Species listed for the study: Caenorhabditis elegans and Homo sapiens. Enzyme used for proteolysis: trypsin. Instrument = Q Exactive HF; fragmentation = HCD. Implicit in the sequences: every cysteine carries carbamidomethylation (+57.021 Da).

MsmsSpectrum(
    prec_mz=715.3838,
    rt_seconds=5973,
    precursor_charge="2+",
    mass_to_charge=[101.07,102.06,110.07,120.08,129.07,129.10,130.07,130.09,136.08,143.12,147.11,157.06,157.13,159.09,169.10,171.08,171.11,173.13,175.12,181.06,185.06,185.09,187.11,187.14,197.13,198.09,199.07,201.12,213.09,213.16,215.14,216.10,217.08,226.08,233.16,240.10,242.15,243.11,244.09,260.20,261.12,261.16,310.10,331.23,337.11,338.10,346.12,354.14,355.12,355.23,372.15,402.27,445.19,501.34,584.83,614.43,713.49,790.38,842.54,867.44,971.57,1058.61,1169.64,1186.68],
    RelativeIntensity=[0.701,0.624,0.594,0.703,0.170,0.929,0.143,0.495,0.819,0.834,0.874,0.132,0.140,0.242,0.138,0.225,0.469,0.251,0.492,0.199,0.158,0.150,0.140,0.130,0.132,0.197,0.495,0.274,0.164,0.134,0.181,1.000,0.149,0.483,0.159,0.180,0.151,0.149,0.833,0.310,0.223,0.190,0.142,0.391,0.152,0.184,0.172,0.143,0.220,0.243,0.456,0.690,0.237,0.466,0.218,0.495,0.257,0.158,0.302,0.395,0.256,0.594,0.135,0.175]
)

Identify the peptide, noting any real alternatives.
NEQSEEVIVAAIK 0.99

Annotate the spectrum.
216.10 a2; 129.10 y1-18; 147.11 y1; 143.12 VA-28 internal; 244.09 b2; 101.07 imm(Q); 402.27 y4; 102.06 imm(E); 1058.61 y10; 614.43 y6; 130.09 y1-17; 199.07 SE-18 internal; 226.08 b2-18; 171.11 VA internal; 501.34 y5; 372.15 b3; 331.23 y3; 260.20 y2; 842.54 y8; 713.49 y7; 971.57 y9; 355.23 IVAA internal; 445.19 SEEV internal; 355.12 b3-17; 584.83 y11-18^2; 1186.68 y11; 346.12 SEE internal; 242.15 VAA internal; 217.08 SE internal; 354.14 b3-18; 1169.64 y11-17; 213.16 VI internal

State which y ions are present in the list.
y1, y2, y3, y4, y5, y6, y7, y8, y9, y10 and y11.

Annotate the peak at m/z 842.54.
m/z 842.54, ion y8, the last 8 residues (EVIVAAIK), charge 1+.

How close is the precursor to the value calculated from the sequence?
The m/z should be 715.3803 in theory, so the error is +4.9 ppm.